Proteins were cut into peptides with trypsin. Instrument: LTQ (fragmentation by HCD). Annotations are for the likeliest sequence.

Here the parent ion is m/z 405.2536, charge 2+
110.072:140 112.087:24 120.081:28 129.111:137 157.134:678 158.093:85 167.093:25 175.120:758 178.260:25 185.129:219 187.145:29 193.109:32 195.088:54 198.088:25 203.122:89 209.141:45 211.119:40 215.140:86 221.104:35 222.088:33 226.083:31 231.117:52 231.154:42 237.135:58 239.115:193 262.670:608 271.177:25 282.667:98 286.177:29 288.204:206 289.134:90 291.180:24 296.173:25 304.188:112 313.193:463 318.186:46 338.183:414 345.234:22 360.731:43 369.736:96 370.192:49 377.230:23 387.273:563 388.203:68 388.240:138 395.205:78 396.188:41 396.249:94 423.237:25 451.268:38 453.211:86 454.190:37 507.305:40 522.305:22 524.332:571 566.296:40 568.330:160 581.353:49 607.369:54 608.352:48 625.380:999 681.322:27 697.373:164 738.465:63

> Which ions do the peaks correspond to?
175.120 (y1), 288.204 (y2), 387.273 (y3), 524.332 (y4), 262.670 (y4++), 625.380 (y5), 313.193 (y5++), 738.465 (y6), 369.736 (y6++), 185.129 (b2), 286.177 (b3), 423.237 (b4), 522.305 (b5), 158.093 (y1-NH3), 271.177 (y2-NH3), 507.305 (y4-NH3), 607.369 (y5-H2O), 608.352 (y5-NH3), 304.188 (y5-H2O++), 360.731 (y6-H2O++), 157.134 (a2), 396.249 (parent-H2O++), 187.145 (LT-CO internal), 209.141 (HV-CO internal), 211.119 (TH-CO internal), 215.140 (LT internal), 221.104 (TH-H2O internal), 237.135 (HV internal), 239.115 (TH internal), 338.183 (THV internal), 451.268 (LTHV internal), 110.072 (imm(H)), 112.087 (imm(R-NH3))

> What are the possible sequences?
ALTHVLR
Certainty: 0.99

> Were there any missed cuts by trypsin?
No missed sites.